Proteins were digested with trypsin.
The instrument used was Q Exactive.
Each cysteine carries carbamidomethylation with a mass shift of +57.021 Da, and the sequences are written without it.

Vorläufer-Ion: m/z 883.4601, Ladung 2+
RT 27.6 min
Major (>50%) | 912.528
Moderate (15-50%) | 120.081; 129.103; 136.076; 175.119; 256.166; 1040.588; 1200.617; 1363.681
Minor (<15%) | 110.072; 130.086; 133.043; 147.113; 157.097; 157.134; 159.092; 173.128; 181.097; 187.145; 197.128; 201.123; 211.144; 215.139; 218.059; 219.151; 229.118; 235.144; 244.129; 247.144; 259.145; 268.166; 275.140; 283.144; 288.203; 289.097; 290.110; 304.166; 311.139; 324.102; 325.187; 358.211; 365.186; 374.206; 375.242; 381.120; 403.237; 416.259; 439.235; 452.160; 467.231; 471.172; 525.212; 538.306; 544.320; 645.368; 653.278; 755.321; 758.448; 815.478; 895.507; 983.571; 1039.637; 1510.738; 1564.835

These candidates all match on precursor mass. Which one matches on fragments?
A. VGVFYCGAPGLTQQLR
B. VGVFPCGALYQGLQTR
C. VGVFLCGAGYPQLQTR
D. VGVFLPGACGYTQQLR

Option: A; peptide: VGVFYCGAPGLTQQLR. How many b and y ions match? 16 for A, 6 for B, 7 for C and 10 for D.

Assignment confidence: 99%
Fragment annotation: Imm-F at 120.08 | a(2)+ at 129.10 | Imm-C(cam) at 133.04 | Imm-Y at 136.08 | b(2)+ at 157.10 | y(1)+ at 175.12 | internal LT-CO at 187.15 | internal LT-H2O at 197.13 | internal LT at 215.14 | internal CG at 218.06 | internal VF-CO at 219.15 | internal VF at 247.14 | b(3)+ at 256.17 | internal PGL at 268.17 | internal FY-CO at 283.14 | y(2)+ at 288.20 | internal CGA at 289.10 | internal GVF at 304.17 | internal FY at 311.14 | internal YC at 324.10 | a(4)+ at 375.24 | b(4)+ at 403.24 | y(3)+ at 416.26 | internal YCGA at 452.16 | internal GVFY at 467.23 | internal FYC at 471.17 | y(4)+ at 544.32 | y(5)+ at 645.37 | y(6)+ at 758.45 | y(7)+ at 815.48 | y(8)-NH3+ at 895.51 | y(8)+ at 912.53 | y(9)+ at 983.57 | y(10)+ at 1040.59 | y(11)+ at 1200.62 | y(12)+ at 1363.68 | y(13)+ at 1510.74